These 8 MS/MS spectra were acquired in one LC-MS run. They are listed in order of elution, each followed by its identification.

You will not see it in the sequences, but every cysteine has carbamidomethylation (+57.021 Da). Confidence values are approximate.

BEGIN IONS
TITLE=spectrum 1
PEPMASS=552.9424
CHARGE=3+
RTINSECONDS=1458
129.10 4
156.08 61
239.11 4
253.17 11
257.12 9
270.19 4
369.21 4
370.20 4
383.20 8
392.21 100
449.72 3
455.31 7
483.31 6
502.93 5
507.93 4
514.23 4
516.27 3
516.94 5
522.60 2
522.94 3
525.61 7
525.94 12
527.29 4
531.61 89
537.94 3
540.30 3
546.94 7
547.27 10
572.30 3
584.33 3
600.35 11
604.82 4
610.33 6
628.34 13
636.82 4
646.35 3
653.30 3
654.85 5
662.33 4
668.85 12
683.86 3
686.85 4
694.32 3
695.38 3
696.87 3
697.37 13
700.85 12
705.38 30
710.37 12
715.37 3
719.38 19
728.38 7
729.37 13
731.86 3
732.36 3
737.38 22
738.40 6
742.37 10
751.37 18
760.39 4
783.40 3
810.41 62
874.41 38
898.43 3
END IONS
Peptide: IRVNM(+15.99)EDLREQTH
Reliability: confident
Theoretical neutral mass: 1655.8050 Da
Matched intensity: 64%
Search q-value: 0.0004
Observed mass: 1655.805 Da
Specificity: one end was not made by the enzyme
What each peak is: 156.08 [y1], 257.12 [y2], 514.23 [y4], 783.40 [y6], 392.21 [y6++], 898.43 [y7], 449.72 [y7++], 694.32 [y11++], 270.19 [b2], 483.31 [b4], 874.41 [b7], 572.30 [b9++], 636.82 [b10++], 700.85 [b11++], 751.37 [b12++], 239.11 [y2-H2O], 653.30 [y5-NH3], 383.20 [y6-H2O++], 253.17 [b2-NH3], 695.38 [b6-CH4SO], 810.41 [b7-CH4SO], 455.31 [a4], 531.61 [precursor-CH4SO+++], 546.94 [precursor-H2O+++], 547.27 [precursor-NH3+++], 527.29 [LREQ internal]

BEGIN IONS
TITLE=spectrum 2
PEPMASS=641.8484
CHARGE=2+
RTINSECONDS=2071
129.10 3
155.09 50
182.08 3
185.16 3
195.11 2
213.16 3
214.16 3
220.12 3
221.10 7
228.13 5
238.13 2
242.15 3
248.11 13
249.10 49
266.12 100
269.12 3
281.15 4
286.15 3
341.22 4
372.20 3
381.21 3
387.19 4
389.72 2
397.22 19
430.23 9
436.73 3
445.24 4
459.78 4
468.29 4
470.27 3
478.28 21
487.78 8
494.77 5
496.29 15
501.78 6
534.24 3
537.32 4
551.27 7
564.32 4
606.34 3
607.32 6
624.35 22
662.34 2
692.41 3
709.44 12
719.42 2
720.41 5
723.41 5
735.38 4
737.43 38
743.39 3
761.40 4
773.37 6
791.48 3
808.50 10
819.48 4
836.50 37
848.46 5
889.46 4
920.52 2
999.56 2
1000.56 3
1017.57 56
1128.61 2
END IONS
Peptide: HQPGGGKVQIVY
Reliability: confident
Theoretical neutral mass: 1281.6830 Da
Matched intensity: 51%
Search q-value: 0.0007
Observed mass: 1281.682 Da
Specificity: one end was not made by the enzyme
What each peak is: 182.08 [y1], 281.15 [y2], 920.52 [y9], 1017.57 [y10], 266.12 [b2], 534.24 [b6], 662.34 [b7], 761.40 [b8], 889.46 [b9], 445.24 [b9++], 501.78 [b10++], 1000.56 [y10-NH3], 1128.61 [y11-NH3], 248.11 [b2-H2O], 249.10 [b2-NH3], 743.39 [b8-H2O], 372.20 [b8-H2O++], 436.73 [b9-NH3++], 238.13 [a2], 185.16 [IV-CO internal], 213.16 [IV internal], 214.16 [QI-CO internal], 228.13 [VQ internal], 242.15 [QI internal], 269.12 [PGGG internal], 341.22 [VQI internal], 397.22 [PGGGK internal], 496.29 [PGGGKV internal]

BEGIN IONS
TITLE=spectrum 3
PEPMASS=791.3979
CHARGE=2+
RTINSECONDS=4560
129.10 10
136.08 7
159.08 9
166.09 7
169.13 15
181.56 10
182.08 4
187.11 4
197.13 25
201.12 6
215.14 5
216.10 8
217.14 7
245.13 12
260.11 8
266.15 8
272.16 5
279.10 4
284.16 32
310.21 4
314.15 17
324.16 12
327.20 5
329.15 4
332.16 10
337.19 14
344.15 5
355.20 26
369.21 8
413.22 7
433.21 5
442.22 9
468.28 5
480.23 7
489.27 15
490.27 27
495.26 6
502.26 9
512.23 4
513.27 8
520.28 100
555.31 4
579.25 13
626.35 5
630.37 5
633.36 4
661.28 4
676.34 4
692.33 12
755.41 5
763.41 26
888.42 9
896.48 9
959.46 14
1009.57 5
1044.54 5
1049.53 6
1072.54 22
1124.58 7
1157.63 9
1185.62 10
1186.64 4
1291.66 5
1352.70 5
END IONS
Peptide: LQRDYPDALITNY
Reliability: fairly confident
Theoretical neutral mass: 1580.7835 Da
Matched intensity: 16%
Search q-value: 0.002
Species: Homo sapiens
Observed mass: 1580.781 Da
Specificity: one end was not made by the enzyme
What each peak is: 182.08 [y1], 513.27 [b4], 676.34 [b5], 888.42 [b7], 959.46 [b8], 480.23 [b8++], 1072.54 [b9], 1185.62 [b10], 279.10 [y2-NH3], 495.26 [b4-H2O], 1044.54 [a9], 1157.63 [a10], 136.08 [imm(Y)]

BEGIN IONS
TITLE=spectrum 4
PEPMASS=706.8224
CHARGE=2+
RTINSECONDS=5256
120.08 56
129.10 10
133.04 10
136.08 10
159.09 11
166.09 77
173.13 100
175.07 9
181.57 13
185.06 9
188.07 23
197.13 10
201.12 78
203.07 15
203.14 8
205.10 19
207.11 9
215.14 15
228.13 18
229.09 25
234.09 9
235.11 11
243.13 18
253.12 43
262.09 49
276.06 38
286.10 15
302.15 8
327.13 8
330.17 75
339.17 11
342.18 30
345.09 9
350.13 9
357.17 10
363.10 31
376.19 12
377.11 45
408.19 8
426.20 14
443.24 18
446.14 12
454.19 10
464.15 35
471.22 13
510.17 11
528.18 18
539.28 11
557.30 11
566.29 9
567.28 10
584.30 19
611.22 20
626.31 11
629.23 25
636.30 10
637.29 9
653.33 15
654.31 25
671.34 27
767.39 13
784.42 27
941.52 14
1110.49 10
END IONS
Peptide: SIEINNITCDSF
Reliability: confident
Theoretical neutral mass: 1411.6289 Da
Matched intensity: 76%
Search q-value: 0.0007
Species: Homo sapiens
Observed mass: 1411.630 Da
Specificity: one end was not made by the enzyme
What each peak is: 166.09 [y1], 253.12 [y2], 528.18 [y4], 629.23 [y5], 201.12 [b2], 330.17 [b3], 557.30 [b5], 671.34 [b6], 784.42 [b7], 235.11 [y2-H2O], 350.13 [y3-H2O], 510.17 [y4-H2O], 611.22 [y5-H2O], 539.28 [b5-H2O], 653.33 [b6-H2O], 654.31 [b6-NH3], 767.39 [b7-NH3], 173.13 [a2], 175.07 [DS-CO internal], 185.06 [DS-H2O internal], 197.13 [IT-H2O internal], 203.07 [DS internal], 215.14 [IT internal], 228.13 [IN internal], 229.09 [NN internal], 234.09 [TC-CO internal], 243.13 [IE internal], 262.09 [TC internal], 276.06 [CD internal], 342.18 [INN internal], 345.09 [CDS-H2O internal], 363.10 [CDS internal], 377.11 [TCD internal], 464.15 [TCDS internal], 471.22 [EINN internal], 120.08 [imm(F)], 133.04 [imm(C(cam))]

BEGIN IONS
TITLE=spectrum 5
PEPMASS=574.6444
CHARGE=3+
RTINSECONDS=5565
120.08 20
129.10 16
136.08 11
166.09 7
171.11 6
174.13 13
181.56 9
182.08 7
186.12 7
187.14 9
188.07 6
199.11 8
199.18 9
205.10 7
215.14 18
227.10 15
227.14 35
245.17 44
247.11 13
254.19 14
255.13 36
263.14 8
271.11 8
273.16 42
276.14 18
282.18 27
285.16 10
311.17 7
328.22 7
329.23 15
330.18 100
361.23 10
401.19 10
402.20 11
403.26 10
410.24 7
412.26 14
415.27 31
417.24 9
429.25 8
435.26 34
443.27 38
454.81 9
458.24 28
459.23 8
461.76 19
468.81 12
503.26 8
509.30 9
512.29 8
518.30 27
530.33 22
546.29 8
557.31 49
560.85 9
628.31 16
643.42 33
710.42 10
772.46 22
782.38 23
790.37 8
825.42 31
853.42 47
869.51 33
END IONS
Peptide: N(+0.98)GERAVPGAPELLERL
Reliability: fairly confident
Theoretical neutral mass: 1720.9108 Da
Matched intensity: 23%
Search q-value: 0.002
Species: Homo sapiens
Observed mass: 1720.911 Da
What each peak is: 417.24 [y3], 530.33 [y4], 643.42 [y5], 772.46 [y6], 869.51 [y7], 435.26 [y7++], 628.31 [b6], 782.38 [b8], 853.42 [b9], 825.42 [a9]

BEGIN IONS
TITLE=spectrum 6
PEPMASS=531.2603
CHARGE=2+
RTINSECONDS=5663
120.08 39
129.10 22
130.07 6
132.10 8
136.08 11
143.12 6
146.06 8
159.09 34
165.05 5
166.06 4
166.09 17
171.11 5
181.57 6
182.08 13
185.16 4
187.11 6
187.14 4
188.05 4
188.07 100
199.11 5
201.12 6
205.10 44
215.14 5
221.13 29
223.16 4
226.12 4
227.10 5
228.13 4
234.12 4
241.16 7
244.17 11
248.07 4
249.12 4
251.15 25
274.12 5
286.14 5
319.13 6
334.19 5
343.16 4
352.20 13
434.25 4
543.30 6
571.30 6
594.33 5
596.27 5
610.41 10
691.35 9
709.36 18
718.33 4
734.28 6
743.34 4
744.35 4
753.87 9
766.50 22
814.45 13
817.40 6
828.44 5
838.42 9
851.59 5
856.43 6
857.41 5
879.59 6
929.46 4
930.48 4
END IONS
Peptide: LHTIEDFW picked at isotope +1
Reliability: confident
Theoretical neutral mass: 1059.5025 Da
Matched intensity: 31%
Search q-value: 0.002
Species: Homo sapiens
Observed mass: 1060.506 Da (M+1 peak)
What each peak is: 205.10 [y1], 251.15 [b2], 352.20 [b3], 594.33 [b5], 709.36 [b6], 856.43 [b7], 334.19 [b3-H2O], 691.35 [b6-H2O], 838.42 [b7-H2O], 223.16 [a2], 120.08 [imm(F)], 159.09 [imm(W)]

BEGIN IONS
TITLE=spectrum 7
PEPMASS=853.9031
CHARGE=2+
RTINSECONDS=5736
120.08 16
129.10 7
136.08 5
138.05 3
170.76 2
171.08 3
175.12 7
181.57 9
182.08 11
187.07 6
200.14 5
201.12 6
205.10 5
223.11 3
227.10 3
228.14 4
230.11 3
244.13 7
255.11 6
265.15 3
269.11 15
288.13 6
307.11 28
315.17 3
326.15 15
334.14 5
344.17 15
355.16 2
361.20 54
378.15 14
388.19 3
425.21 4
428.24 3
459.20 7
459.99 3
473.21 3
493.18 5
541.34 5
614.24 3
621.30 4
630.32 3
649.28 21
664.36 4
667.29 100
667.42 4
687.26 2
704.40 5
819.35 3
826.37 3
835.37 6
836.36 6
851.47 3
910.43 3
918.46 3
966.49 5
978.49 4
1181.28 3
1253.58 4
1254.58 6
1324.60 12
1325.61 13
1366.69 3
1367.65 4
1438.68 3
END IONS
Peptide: KADILYFDGDDAISY picked at isotope +1
Reliability: confident
Theoretical neutral mass: 1704.7883 Da
Matched intensity: 21%
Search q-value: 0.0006
Species: Homo sapiens
Observed mass: 1705.792 Da (M+1 peak)
What each peak is: 182.08 [y1], 269.11 [y2], 200.14 [b2], 315.17 [b3], 428.24 [b4], 541.34 [b5], 704.40 [b6], 851.47 [b7], 966.49 [b8], 1253.58 [b11], 1324.60 [b12], 120.08 [imm(F)], 136.08 [imm(Y)], 1254.58 [b11 13C], 1325.61 [b12 13C]

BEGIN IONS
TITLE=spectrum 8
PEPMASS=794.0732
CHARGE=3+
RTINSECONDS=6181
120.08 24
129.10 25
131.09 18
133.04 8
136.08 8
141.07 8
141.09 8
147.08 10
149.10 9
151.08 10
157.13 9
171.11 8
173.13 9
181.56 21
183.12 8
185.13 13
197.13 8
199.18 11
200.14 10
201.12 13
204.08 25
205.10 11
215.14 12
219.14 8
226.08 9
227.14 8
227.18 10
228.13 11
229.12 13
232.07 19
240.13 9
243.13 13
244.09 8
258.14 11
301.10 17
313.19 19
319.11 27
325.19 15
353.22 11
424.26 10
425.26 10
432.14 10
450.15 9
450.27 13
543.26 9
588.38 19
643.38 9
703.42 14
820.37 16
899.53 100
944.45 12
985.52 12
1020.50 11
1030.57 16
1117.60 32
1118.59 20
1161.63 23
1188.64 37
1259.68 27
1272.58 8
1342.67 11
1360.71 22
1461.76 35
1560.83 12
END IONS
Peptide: CASMISGLVTTAASMPVDIAKTR
Reliability: confident
Theoretical neutral mass: 2379.1960 Da
Matched intensity: 58%
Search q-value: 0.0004
Species: Homo sapiens
Observed mass: 2379.198 Da
Specificity: one end was not made by the enzyme
What each peak is: 588.38 [y5], 703.42 [y6], 899.53 [y8], 450.27 [y8++], 1030.57 [y9], 1117.60 [y10], 1188.64 [y11], 1259.68 [y12], 1360.71 [y13], 1461.76 [y14], 1560.83 [y15], 232.07 [b2], 319.11 [b3], 450.15 [b4], 820.37 [b8], 1020.50 [b10], 301.10 [b3-H2O], 432.14 [b4-H2O], 133.04 [a1], 204.08 [a2], 157.13 [IA-CO internal], 171.11 [GL internal], 173.13 [IS-CO internal], 185.13 [IA internal], 197.13 [PV internal], 200.14 [AK internal], 201.12 [IS internal], 229.12 [DI internal], 240.13 [ISG-H2O internal], 258.14 [ISG internal]

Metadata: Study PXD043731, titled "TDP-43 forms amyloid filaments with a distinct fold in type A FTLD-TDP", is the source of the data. The sample material stems from Homo sapiens. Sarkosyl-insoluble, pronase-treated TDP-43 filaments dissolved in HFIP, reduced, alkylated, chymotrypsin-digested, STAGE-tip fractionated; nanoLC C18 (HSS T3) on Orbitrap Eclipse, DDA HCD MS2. Digestion: chymotrypsin. Measured on Orbitrap Eclipse (HCD).